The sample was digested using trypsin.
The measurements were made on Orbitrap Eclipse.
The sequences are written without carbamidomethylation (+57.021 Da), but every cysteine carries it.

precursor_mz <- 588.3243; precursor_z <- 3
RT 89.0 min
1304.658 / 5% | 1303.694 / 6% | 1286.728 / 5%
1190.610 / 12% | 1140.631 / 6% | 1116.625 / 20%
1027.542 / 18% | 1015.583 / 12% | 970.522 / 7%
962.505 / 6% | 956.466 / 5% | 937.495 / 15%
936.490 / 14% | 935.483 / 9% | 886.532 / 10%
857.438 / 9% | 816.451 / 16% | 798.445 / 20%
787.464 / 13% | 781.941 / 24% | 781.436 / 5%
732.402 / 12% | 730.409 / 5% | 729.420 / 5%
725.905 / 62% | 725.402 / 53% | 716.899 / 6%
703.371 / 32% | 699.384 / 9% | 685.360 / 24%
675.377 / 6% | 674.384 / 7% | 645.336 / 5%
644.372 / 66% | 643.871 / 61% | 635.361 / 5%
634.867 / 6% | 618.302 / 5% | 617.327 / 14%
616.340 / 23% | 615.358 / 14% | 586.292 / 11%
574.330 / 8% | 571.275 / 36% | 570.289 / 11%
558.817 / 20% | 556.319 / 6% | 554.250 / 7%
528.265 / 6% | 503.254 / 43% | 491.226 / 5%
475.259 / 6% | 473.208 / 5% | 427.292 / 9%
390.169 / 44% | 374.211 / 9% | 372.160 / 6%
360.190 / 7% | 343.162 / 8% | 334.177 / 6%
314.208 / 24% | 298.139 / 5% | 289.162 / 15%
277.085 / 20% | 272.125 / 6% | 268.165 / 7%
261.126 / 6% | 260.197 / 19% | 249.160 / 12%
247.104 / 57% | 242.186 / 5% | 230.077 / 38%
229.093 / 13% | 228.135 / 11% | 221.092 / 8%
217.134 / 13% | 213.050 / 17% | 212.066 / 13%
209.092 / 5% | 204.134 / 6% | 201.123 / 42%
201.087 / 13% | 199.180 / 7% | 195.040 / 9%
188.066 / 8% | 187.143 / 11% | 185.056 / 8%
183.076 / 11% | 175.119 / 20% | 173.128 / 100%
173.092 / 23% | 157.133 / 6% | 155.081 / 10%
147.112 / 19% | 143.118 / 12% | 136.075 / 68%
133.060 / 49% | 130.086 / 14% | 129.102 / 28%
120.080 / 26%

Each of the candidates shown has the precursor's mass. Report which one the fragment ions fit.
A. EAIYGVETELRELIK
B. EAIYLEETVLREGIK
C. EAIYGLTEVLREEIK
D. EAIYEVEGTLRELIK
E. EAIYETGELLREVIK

C, EAIYGLTEVLREEIK. Number of matched b and y ions: 9 for A, 7 for B, 14 for C, 8 for D and 7 for E.

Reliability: almost certain
Peaks accounted for:
m/z 136.075: immonium Y
m/z 644.372: y11++ iso1
m/z 725.905: y12++ iso1
m/z 643.871: y11++
m/z 725.402: y12++
m/z 129.102: y1-H2O
m/z 781.941: y13++
m/z 173.092: a2
m/z 558.817: y9++
m/z 1116.625: y9
m/z 147.112: y1
m/z 260.197: y2
m/z 130.086: y1-NH3
m/z 615.358: y10++
m/z 201.087: b2
m/z 787.464: y6
m/z 1015.583: y8
m/z 183.076: b2-H2O
m/z 886.532: y7
m/z 674.384: y5
m/z 634.867: y11-H2O++
m/z 334.177: internal IYG
m/z 635.361: y11-NH3++
m/z 1286.728: y11
m/z 242.186: y2-H2O